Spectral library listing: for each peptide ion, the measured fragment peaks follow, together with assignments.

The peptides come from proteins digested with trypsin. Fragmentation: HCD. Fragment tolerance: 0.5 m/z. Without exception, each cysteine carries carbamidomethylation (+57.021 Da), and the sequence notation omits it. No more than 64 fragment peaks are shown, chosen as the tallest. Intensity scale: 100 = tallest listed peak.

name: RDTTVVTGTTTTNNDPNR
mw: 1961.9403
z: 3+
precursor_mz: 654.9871
mzs: [175.06,229.25,231.15,242.09,243.28,244.20,254.36,283.26,356.33,372.06,386.21,390.35,400.28,429.30,431.16,443.36,446.85,451.03,461.12,463.95,471.16,474.23,499.09,501.22,502.18,503.68,505.40,513.32,526.85,530.68,531.68,545.68,558.17,573.36,575.62,591.02,601.49,605.17,615.53,623.51,646.25,659.38,667.18,672.55,685.30,712.52,729.40,773.54,774.49,827.33,831.40,880.67,903.57,932.58,1032.82,1036.53,1066.77,1067.79,1081.74,1098.48,1124.12,1178.45,1206.97,1255.79]
intensities: [52,37,25,23,59,33,62,28,33,42,100,44,48,30,39,24,25,38,29,26,23,40,30,38,34,27,26,27,28,25,23,24,26,88,34,48,25,23,34,41,24,61,29,28,27,43,24,45,31,25,85,24,48,44,46,49,94,65,40,28,38,25,24,26]
label: ["y1",null,null,null,null,null,null,null,null,null,"y3",null,null,null,null,null,null,null,null,null,null,"b4",null,"y4",null,null,null,null,null,null,null,null,null,"b5",null,null,null,null,"y5",null,"y12++",null,null,"b6",null,null,"y6","b7",null,null,null,null,null,null,null,null,null,null,null,null,null,null,null,null]
Chance of being right: 99%

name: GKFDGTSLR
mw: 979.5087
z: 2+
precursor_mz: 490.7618
mzs: [110.15,112.11,120.25,126.99,129.19,130.15,136.11,139.13,141.17,158.20,168.14,169.10,172.34,173.28,175.17,186.18,187.14,229.17,231.18,233.22,245.97,271.24,275.25,278.27,284.30,288.23,298.17,304.22,305.29,315.23,316.12,325.14,333.30,375.31,385.27,389.44,398.48,403.29,413.22,420.11,448.35,453.76,456.33,458.48,462.42,464.43,476.49,482.18,516.38,531.69,533.42,534.31,588.55,606.37,631.39,648.46,649.45,733.49,734.53,777.47,778.53,795.56,796.45,855.53]
intensities: [4,2,5,2,100,4,3,4,7,2,2,8,2,3,9,44,3,2,3,2,2,3,2,2,2,3,2,4,3,8,3,2,12,4,2,2,3,2,1,2,5,3,3,4,3,2,3,5,3,2,43,7,2,2,2,45,4,2,2,3,4,100,16,2]
label: [null,null,"imm(F)",null,null,null,null,null,null,null,"b2-H2O","b2-NH3",null,null,"y1","b2",null,null,null,null,null,"y2-NH3",null,null,null,"y2",null,null,null,"b3-H2O",null,null,"b3","y3",null,null,null,null,null,null,"b4",null,null,null,"y8++",null,"y4",null,"y5-NH3",null,"y5","y5 isotope",null,"b6","y6-NH3","y6","y6 isotope",null,null,"y7-H2O",null,"y7","y7 isotope",null]
Chance of being right: 99%